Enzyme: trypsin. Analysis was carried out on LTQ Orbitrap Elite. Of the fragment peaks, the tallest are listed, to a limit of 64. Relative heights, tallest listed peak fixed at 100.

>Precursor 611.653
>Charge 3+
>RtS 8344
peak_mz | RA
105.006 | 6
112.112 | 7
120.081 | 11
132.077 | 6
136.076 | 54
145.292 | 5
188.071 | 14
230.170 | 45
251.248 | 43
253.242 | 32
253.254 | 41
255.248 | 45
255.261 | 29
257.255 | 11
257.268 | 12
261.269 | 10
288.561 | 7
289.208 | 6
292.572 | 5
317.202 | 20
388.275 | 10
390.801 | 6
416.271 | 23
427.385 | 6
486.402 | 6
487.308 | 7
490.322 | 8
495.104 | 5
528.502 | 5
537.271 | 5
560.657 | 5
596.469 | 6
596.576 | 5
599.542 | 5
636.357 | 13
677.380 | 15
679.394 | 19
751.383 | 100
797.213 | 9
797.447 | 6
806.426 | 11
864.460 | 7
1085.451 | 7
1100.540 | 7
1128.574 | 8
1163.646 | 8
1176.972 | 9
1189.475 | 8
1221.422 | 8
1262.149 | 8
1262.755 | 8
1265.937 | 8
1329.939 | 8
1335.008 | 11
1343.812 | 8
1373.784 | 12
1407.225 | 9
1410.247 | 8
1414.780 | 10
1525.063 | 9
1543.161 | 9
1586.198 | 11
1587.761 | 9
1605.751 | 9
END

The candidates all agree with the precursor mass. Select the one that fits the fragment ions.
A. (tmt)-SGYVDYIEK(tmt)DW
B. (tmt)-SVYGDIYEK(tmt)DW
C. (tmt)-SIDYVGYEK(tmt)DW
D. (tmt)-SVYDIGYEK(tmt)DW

B, i.e. (tmt)-SVYGDIYEK(tmt)DW.

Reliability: confident
Fragment assignments:
m/z 677.380: y(3)
m/z 806.426: y(4)
m/z 317.202: b(1)
m/z 416.271: b(2)
m/z 636.357: b(4)
m/z 751.383: b(5)
m/z 864.460: b(6)
m/z 289.208: a(1)
m/z 388.275: a(2)
m/z 136.076: Imm-Y
m/z 230.170: cleaved tag